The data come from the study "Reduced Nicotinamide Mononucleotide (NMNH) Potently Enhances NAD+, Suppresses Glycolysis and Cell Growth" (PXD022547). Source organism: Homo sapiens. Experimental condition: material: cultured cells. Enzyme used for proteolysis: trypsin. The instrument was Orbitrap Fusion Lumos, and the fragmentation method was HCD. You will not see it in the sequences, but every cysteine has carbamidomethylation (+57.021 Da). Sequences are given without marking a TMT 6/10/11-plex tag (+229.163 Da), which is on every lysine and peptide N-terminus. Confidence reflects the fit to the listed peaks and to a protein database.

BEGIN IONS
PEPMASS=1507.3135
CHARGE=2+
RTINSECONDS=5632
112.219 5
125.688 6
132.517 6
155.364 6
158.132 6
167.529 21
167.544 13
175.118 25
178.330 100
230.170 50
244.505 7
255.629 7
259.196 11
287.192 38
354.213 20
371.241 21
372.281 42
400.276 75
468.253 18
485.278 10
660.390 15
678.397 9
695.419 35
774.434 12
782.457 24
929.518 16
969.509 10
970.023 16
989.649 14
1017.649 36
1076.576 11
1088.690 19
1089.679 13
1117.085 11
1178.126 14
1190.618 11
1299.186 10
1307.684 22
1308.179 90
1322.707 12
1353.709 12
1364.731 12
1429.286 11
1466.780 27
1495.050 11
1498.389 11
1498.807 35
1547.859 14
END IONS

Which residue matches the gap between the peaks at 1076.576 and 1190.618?
Gap of 114.042 observed, consistent with residue mass 114.043 for asparagine (N).

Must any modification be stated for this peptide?
No modification to report.

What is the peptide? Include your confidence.
GLPYKATENDIYNFFSPLNPVR, firm, 99%

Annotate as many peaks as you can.
175.12: y1
230.17: whole tag
259.20: a1
287.19: b1
354.21: y3-NH3
371.24: y3
372.28: a2
400.28: b2
468.25: y4-NH3
485.28: y4
660.39: b4
678.40: y6-NH3
695.42: y6
782.46: y7
929.52: y8
969.51: b13^2
989.65: a5
1017.65: b5
1076.58: y9
1088.69: b6
1190.62: y10
1299.19: y20-NH3^2
1307.68: y20^2
1353.71: y11
1466.78: y12
1498.81: precursor-NH3^2
1547.86: b10

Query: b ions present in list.
b1, b2, b4, b5, b6, b10 and b13.